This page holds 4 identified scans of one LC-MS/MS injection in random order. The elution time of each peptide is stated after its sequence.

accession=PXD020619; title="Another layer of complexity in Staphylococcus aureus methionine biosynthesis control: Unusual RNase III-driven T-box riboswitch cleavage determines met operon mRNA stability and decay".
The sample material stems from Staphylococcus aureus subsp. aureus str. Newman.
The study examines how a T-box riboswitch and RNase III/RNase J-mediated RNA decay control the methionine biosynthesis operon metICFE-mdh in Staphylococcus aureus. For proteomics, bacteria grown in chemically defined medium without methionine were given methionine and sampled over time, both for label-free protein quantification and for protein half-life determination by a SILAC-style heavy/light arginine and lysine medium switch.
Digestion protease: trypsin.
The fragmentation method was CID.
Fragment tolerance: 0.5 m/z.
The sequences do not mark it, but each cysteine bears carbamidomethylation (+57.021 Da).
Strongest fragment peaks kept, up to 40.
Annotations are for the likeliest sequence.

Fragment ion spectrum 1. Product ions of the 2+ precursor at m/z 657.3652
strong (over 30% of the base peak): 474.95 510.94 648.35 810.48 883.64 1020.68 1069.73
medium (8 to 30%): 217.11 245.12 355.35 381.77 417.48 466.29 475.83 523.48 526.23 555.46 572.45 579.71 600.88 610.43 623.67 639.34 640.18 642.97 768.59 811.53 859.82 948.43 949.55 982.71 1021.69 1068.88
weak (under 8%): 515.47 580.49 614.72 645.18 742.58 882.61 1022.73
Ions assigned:
355.35 → y3
555.46 → y5
768.59 → y7
883.64 → y8
982.71 → y9
1069.73 → y10
600.88 → y11 2+
245.12 → b2
742.58 → b7-NH3
217.11 → a2
648.35 → parent-H2O 2+
Assignment: IMSVDNVSILSK(+8)
Assignment confidence: high, 99%
tR = 88.0 min

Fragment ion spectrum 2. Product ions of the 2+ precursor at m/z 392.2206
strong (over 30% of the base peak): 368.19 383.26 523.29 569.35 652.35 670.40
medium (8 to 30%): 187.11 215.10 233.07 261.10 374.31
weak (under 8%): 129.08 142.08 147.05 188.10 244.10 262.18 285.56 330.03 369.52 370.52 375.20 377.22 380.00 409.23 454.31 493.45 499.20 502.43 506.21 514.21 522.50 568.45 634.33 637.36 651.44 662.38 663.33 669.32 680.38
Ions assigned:
454.31 → y4
569.35 → y5
670.40 → y6
215.10 → b2
514.21 → b5
187.11 → a2
Assignment: ITDAIDK(+8)
Assignment confidence: high, 98%
tR = 28.1 min

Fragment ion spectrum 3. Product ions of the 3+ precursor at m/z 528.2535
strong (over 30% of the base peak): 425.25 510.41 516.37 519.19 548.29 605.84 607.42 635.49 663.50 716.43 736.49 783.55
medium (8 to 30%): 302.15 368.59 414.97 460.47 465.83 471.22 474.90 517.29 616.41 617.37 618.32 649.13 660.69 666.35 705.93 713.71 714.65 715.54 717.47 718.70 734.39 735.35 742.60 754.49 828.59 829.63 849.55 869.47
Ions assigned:
635.49 → y5
736.49 → y6
849.55 → y7
425.25 → y7 2+
548.29 → y9 2+
605.84 → y10 2+
663.50 → y11 2+
734.39 → b6
471.22 → b4-NH3
716.43 → b6-H2O
705.93 → b12-H2O 2+
465.83 → b8-H2O 2+ or y8-H2O 2+
474.90 → y8 2+ or b8 2+
617.37 → y5-H2O or b5-H2O
717.47 → b6-H2O iso1
735.35 → b6 iso1
Assignment: QEDDFVITDDHIK(+8)
Assignment confidence: high, 99%
tR = 73.9 min

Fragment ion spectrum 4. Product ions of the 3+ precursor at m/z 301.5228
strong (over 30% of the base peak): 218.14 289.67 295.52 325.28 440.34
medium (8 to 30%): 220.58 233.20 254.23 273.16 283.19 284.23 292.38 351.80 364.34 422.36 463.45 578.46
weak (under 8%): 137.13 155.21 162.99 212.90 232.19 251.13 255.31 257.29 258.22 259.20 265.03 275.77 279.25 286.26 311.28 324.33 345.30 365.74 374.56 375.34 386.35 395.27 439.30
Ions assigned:
155.21 → y1
254.23 → y2
325.28 → y3
440.34 → y4
220.58 → y4 2+
395.27 → y7 2+
251.13 → b2
364.34 → b3
463.45 → b4
232.19 → b4 2+
578.46 → b5
289.67 → b5 2+
422.36 → y4-H2O
233.20 → b2-H2O
295.52 → parent-H2O 3+
Assignment: LHIVDAVK(+8)
Assignment confidence: high, 99%
tR = 43.2 min